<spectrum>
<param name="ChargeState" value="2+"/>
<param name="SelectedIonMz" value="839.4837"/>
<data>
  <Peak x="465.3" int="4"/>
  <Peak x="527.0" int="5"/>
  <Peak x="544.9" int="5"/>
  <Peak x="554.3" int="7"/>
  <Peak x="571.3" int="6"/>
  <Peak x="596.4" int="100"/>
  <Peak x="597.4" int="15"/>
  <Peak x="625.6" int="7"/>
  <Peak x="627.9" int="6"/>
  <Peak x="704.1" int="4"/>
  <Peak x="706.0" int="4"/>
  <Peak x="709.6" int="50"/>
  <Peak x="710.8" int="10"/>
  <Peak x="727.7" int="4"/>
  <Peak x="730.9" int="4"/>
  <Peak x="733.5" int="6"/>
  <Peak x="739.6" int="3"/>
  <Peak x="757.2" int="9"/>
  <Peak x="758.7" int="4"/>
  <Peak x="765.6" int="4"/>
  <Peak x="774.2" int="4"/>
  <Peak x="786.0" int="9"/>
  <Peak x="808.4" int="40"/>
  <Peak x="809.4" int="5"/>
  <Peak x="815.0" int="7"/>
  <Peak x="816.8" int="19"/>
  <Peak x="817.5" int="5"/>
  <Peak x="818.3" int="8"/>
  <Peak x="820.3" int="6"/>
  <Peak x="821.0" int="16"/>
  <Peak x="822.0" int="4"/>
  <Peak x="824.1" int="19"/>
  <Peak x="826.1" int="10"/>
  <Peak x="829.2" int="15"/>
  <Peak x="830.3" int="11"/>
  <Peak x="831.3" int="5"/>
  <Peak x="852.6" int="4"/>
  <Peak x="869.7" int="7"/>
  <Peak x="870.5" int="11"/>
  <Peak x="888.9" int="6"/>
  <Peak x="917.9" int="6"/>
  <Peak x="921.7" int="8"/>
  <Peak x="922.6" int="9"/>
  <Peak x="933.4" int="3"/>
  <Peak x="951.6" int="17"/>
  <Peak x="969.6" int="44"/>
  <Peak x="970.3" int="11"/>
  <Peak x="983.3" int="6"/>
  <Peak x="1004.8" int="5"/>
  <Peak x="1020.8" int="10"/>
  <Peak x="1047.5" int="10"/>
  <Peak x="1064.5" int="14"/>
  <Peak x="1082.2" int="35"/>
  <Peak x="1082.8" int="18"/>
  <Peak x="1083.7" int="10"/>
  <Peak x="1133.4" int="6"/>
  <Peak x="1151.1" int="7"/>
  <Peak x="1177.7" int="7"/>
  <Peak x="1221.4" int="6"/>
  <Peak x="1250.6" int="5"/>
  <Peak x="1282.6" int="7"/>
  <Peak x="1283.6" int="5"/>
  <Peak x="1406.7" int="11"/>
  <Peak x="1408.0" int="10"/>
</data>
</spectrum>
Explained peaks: 596.4 y6, 709.6 y7 +I, 808.4 y8 +V, 1020.8 y10 +IV, 870.5 b8, 969.6 b9 +V, 1082.8 b10 +I, 1250.6 b12 +PA, 852.6 b8-H2O, 951.6 b9-H2O, 1064.5 b10-H2O, 1406.7 y14 or b14, 597.4 y6 isotope, 809.4 y8 isotope, 1083.7 b10 isotope
Suggested sequence: [+57.0215]-TLEGAEIVVIPAGVPR
Probability: 0.35
Runners-up: other [0.65]
Measured neutral mass: 1676.953 Da

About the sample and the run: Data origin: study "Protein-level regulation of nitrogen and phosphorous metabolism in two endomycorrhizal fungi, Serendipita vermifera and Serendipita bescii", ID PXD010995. Taxon: Serendipita vermifera MAFF 305830. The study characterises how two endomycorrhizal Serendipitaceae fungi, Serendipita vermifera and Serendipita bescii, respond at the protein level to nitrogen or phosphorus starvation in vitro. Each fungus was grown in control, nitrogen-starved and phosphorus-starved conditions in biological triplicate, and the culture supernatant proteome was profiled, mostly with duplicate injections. Sample details: method: 2D LC-MS/MS, LTQ Orbitrap. Proteins were digested with trypsin. Fragment masses are of low resolution, good to about 0.5 m/z.